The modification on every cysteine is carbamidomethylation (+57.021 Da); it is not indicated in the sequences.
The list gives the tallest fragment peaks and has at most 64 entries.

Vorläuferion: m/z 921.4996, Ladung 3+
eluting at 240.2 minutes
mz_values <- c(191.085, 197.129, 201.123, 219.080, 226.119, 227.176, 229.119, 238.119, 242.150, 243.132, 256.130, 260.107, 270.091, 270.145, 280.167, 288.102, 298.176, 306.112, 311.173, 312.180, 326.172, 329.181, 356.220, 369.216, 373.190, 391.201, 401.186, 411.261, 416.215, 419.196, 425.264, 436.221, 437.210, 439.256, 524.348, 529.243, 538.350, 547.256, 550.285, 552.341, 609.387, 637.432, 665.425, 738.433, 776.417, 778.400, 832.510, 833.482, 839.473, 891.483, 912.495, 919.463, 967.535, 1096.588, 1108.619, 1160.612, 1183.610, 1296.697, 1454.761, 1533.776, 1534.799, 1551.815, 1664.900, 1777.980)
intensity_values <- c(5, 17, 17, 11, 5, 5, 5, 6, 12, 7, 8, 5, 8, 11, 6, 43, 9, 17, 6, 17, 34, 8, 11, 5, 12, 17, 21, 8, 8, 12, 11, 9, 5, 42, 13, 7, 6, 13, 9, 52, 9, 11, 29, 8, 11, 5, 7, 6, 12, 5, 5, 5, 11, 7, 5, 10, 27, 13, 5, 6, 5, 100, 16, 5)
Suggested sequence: MSSLQPVELLLPSALSEQTEALIHR
Probability correct: 0.99
Modifications: none; Chemical formula: C121H204N32O39S; Precursor error: +3.1 ppm; Matched intensity: 84%; Cleavages seen: 18 of 24; From protein: DNA mismatch repair protein Msh3 (MSH3, P20585); Taxon: Homo sapiens; Observed mass: 2761.477 Da; Residues whose order the peaks leave open: M1-S2, P6-L9, S13-A14, H24-R25
Fragment matches:
mz,ion
191.085,a2+
197.129,internal PV
201.123,internal SL
219.080,b2+
226.119,internal QP
227.176,internal LL
229.119,internal VE
238.119,internal PSA-H2O
242.150,internal LQ
243.132,internal EL
256.130,internal PSA
280.167,internal LPS-H2O
288.102,b3-H2O+
298.176,internal LPS
306.112,b3+
311.173,internal SLQ-H2O
312.180,y2+
326.172,internal PVE
329.181,internal SLQ
356.220,internal ELL
369.216,internal LPSA
391.201,a4+
401.186,b4-H2O+
411.261,internal LLPS
416.215,internal SSLQ
419.196,b4+
425.264,y3+
439.256,internal PVEL
529.243,b5-H2O+
538.350,y4+
547.256,b5+
552.341,internal PVELL
609.387,y5+
665.425,internal PVELLL
738.433,y6+
776.417,y14++
839.473,y7+
967.535,y8+
1096.588,y9+
1108.619,y20++
1183.610,y10+
1296.697,y11+
1454.761,y13+
1534.799,y14-NH3+
1551.815,y14+
1664.900,y15+
1777.980,y16+

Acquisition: Taxonomy: Homo sapiens. Sample conditions: material: cell line; strain: OVCAR3. Digestion protease: trypsin. How were the ions fragmented? By HCD.